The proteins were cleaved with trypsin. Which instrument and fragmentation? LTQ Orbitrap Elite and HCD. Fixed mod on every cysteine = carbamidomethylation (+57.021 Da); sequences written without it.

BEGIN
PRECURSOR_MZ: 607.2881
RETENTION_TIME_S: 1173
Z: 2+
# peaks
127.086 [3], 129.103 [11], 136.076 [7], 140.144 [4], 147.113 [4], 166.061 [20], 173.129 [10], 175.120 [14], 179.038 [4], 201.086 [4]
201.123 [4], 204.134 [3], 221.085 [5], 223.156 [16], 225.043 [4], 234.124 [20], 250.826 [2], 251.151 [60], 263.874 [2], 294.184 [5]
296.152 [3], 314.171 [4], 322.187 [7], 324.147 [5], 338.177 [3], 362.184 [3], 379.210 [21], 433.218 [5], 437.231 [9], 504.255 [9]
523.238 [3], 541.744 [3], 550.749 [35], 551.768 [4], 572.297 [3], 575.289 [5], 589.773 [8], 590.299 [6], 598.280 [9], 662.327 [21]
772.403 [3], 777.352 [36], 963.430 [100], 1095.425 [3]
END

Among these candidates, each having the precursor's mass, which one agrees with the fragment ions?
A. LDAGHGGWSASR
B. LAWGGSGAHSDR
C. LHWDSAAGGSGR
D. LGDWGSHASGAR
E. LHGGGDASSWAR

C, LHWDSAAGGSGR.

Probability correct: 0.99
Explained peaks: 175.12 y1, 223.16 a2, 251.15 b2, 296.15 HW-CO internal, 324.15 HW internal, 433.22 y5, 437.23 b3, 504.26 y6, 541.74 y11-H2O^2, 550.75 y11^2, 575.29 y7, 598.28 prec-H2O^2, 662.33 y8, 777.35 y9, 963.43 y10